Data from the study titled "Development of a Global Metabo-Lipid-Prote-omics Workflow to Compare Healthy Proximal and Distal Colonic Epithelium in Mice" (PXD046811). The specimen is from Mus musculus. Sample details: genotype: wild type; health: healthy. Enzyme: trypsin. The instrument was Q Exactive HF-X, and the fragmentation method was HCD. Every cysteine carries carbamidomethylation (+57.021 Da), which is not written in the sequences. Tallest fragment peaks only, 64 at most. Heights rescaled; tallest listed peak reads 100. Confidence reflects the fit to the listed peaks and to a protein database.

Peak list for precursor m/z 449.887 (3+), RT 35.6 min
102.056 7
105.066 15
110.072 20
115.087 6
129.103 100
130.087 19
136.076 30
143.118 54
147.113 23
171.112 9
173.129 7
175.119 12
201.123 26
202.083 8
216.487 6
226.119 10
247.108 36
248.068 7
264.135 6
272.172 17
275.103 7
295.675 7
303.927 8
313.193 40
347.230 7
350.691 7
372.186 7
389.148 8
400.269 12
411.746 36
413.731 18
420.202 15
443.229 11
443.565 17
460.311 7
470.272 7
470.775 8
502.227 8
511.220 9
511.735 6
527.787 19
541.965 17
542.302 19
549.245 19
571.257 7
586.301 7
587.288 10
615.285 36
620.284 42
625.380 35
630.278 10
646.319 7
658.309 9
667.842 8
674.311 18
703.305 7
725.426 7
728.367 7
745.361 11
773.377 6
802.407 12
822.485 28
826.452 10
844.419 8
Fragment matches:
175.119	y(1) +R
420.202	y(3) +MN
549.245	y(4) +E
620.284	y(5) +A
615.285	b(5)
728.367	b(6) +I
587.288	a(5)
102.056	immonium E
Top candidate: NTRNEIAEMNR, 90%
Modifications: none
Formula: C52H90N20O20S
Calculated monoisotopic mass: 1346.6361 Da
Bonds covered: 5 of 10
Organism: Mus musculus
Stretches of unproven order: N1-E5, M9-N10